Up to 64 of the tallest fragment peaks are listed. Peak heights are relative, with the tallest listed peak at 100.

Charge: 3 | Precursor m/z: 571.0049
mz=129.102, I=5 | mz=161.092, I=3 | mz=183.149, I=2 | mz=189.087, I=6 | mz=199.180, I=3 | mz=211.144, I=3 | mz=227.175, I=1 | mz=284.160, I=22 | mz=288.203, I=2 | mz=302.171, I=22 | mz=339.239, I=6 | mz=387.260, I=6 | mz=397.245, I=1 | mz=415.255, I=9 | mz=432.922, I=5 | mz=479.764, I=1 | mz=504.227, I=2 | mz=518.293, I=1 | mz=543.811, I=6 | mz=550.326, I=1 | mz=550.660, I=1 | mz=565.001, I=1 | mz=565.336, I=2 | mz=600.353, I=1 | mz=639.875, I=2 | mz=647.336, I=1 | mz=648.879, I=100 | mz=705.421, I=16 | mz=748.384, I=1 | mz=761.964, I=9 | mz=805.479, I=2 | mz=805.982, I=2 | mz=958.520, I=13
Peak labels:
y2: 288.203
y4: 518.293
y5: 647.336
y6: 748.384
y8: 958.520
y8++: 479.764
y9++: 543.811
y10++: 600.353
y11++: 648.879
y12++: 705.421
y13++: 761.964
y14++: 805.479
b2: 189.087
b3: 302.171
b4: 415.255
y11-H2O++: 639.875
b3-H2O: 284.160
b4-H2O: 397.245
a2: 161.092
a4: 387.260
precursor-H2O+++: 565.001
internal IP-CO: 183.149
internal LI-CO: 199.180
internal IP: 211.144
internal LI: 227.175
internal PLK: 339.239
precursor-H2O+++ M+1: 565.336
y14++ M+1: 805.982
Hits: {"TSLIPLKPLTETELR": "99%"}
Elemental formula: C77H135N19O24 | Calculated monoisotopic mass: 1709.9927 Da | Precursor mass error: +0.1 ppm | Intensity explained: 95% | Neutral mass: 1709.993 Da | Stretches of unproven order: P8-L9, T12-E13, L14-R15

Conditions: Sample details: run type: standard. Fragmentation mode: HCD. The peptides are synthetic standards.